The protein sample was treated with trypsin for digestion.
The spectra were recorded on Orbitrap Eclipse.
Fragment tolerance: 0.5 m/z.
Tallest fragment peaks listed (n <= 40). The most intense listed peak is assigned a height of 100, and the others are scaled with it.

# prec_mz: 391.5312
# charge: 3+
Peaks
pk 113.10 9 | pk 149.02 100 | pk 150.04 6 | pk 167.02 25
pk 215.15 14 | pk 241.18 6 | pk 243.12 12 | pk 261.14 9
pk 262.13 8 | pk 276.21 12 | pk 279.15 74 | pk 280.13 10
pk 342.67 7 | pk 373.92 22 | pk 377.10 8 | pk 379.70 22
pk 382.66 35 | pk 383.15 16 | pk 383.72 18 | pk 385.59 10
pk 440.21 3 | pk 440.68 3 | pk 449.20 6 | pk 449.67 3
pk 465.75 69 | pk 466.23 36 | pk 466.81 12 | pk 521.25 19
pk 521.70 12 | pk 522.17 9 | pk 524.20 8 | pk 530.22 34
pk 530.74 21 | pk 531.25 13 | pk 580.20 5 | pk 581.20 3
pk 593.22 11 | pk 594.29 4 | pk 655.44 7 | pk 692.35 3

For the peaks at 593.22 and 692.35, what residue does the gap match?
Measured gap 99.13 versus residue mass 99.07: a match to valine (V).

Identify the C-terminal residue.
K, that is, lysine.

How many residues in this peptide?
Length: 10 residues.

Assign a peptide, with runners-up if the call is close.
- LETHVSTEEK - 0.99

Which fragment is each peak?
215.15 a2+, 241.18 b4++, 243.12 b2+, 276.21 y2+, 385.59 p-H2O+++, 440.21 b8-H2O++, 449.20 b8++, 465.75 y8++, 521.25 y9-H2O++, 530.22 y9++, 580.20 b5+, 593.22 y5+, 594.29 y5+ 13C, 692.35 y6+

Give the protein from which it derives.
COPII coat assembly protein SEC16 (SEC16, P48415), residues 263 to 272.

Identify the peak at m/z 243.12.
m/z 243.12 corresponds to b2+, i.e. the first 2 residues (LE), charge 1+.

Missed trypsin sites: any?
No site was missed.

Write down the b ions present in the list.
b2, b4, b5 and b8.